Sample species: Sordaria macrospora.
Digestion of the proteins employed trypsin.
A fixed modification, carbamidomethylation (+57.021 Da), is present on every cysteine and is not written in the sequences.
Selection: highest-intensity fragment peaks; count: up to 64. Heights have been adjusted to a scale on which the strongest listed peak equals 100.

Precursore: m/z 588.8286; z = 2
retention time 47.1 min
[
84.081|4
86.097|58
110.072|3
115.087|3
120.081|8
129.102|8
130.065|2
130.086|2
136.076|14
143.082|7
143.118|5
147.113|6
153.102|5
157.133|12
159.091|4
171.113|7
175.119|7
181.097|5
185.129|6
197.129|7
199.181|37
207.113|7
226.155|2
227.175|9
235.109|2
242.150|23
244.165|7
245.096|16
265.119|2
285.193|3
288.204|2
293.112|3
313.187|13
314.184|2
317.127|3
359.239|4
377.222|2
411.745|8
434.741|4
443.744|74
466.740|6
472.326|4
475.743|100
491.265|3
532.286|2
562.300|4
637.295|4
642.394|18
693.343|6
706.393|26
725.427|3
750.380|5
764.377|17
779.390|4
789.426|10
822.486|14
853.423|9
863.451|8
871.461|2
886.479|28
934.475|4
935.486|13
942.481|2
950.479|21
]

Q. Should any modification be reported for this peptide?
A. Yes, record oxidation on M4 and oxidation on M6.

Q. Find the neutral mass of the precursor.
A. With 1.00728 as the proton mass, (m/z − 1.00728) × 2 = 1175.643 Da.

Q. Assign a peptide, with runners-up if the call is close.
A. LLPM(ox)SM(ox)LALR (firm)

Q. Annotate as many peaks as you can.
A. y1 175.119; y2 288.204; y3 359.239; y4 472.326; y6 706.393; y7 853.423; y8 950.479; y8++ 475.743; y9++ 532.286; b2 227.175; y6-CH4SO 642.394; y7-CH4SO 789.426; y8-CH4SO 886.479; y8-CH4SO++ 443.744; y8-H2O++ 466.740; a2 199.181; internal LA-CO 157.133; internal LA 185.129; internal PM(ox) 245.096; imm L/I 86.097

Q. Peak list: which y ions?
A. y1, y2, y3, y4, y6, y7, y8 and y9.

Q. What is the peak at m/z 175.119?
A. m/z 175.119 represents y1, namely the last residue (R), charge 1+.

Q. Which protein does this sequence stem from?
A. Translocation protein SEC62 (SMACR_01015, A0A8S8ZUW4), residues 192 to 201.